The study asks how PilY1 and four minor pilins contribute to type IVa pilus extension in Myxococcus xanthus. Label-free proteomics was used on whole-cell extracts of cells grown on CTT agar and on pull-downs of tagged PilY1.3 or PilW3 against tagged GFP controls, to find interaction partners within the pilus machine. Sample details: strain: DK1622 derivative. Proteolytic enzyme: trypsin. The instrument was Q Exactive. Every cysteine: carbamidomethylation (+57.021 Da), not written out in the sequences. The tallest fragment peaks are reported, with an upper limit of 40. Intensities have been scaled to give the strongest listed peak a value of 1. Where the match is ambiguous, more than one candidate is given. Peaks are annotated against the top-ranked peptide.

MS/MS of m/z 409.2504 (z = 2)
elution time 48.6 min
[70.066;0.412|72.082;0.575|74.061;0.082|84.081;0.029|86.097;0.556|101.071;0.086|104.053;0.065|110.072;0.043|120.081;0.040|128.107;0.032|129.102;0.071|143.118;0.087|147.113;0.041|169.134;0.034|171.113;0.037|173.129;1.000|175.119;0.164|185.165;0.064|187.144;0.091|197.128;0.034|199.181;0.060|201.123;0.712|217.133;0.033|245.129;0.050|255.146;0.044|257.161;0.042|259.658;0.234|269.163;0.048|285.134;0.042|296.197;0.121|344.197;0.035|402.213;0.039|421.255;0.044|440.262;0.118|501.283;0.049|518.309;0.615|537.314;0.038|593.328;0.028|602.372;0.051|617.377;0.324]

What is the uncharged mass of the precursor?
First m/z − 1.00728, then × 2: 816.486 Da.

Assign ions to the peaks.
175.12 [y1] | 421.26 [y3] | 518.31 [y4] | 259.66 [y4++] | 617.38 [y5] | 201.12 [b2] | 257.16 [y2-NH3] | 501.28 [y4-NH3] | 74.06 [a1] | 173.13 [a2] | 169.13 [internal VP-CO] | 197.13 [internal VP] | 217.13 [internal PF-CO] | 245.13 [internal PF] | 296.20 [internal VVP] | 344.20 [internal VPF] | 70.07 [imm. P] | 72.08 [imm. V] | 120.08 [imm. F]

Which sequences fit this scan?
TVVPFVR
Match confidence: confident
Not ruled out: none in contention

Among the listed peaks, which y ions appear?
y1, y3, y4 and y5.

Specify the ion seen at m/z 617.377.
m/z 617.377 is assigned as y5, that is, the last 5 residues (VPFVR), charge 1+.